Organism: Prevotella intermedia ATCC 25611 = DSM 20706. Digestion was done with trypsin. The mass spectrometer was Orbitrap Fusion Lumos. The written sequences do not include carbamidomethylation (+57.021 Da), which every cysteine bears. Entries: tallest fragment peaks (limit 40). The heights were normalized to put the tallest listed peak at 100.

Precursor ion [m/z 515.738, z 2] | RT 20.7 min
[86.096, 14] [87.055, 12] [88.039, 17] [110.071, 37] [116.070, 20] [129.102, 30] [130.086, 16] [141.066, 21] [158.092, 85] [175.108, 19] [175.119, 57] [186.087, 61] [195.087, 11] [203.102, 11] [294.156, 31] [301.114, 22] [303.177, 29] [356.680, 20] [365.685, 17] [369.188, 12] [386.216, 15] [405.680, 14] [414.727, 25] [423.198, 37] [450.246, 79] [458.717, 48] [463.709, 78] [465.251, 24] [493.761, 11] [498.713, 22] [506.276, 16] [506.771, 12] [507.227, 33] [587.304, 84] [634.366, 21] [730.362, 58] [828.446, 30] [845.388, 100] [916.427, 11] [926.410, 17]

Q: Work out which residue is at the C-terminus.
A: Arginine (R).

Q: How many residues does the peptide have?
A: It contains 8 residues.

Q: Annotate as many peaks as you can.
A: a1 87.055 | D immonium 88.039 | H immonium 110.071 | a2 158.092 | y1 175.119 | b2 186.087 | y4(2+) 294.156 | b3 301.114 | y2 303.177 | y5-18(2+) 356.680 | y5(2+) 365.685 | y6(2+) 423.198 | y3 450.246 | y7(2+) 458.717 | precursor-17(2+) 507.227 | y4 587.304 | y5 730.362 | y6 845.388 | y7 916.427

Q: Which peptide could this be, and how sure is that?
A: NADE(me)HFQR [90%]